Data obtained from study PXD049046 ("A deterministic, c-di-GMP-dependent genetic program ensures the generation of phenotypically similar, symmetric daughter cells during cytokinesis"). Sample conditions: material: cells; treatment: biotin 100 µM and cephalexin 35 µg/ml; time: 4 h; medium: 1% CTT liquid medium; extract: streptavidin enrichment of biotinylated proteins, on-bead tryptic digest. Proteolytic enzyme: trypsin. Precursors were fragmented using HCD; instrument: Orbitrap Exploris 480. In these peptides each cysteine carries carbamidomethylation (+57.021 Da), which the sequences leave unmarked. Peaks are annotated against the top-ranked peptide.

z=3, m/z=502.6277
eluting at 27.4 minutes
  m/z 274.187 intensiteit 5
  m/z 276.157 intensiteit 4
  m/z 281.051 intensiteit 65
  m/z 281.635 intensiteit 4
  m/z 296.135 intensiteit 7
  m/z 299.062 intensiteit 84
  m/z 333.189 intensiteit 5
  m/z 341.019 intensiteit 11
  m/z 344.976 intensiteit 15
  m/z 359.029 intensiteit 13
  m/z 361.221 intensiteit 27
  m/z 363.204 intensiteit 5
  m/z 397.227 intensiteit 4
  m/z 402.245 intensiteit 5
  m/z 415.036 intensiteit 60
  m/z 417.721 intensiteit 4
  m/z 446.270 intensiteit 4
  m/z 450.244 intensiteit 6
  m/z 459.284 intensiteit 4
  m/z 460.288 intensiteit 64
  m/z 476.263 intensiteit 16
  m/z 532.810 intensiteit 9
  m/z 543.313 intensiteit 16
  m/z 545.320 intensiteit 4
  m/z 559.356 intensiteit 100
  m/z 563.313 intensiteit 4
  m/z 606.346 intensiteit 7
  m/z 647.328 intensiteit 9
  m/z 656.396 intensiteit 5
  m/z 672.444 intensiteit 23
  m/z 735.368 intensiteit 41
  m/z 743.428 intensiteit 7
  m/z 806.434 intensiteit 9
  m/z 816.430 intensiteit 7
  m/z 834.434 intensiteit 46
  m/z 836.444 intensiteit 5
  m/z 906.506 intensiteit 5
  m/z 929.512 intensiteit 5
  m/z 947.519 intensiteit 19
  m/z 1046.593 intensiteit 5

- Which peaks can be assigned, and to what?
  274.187 -> y2; 361.221 -> y3; 460.288 -> y4; 559.356 -> y5; 672.444 -> y6; 363.204 -> b3; 563.313 -> b5; 735.368 -> b7; 834.434 -> b8; 417.721 -> b8^2; 947.519 -> b9; 1046.593 -> b10; 816.430 -> b8-H2O; 929.512 -> b9-H2O

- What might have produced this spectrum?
    KYASIGDVIVVSVR [high]

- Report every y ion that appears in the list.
  y2, y3, y4, y5 and y6.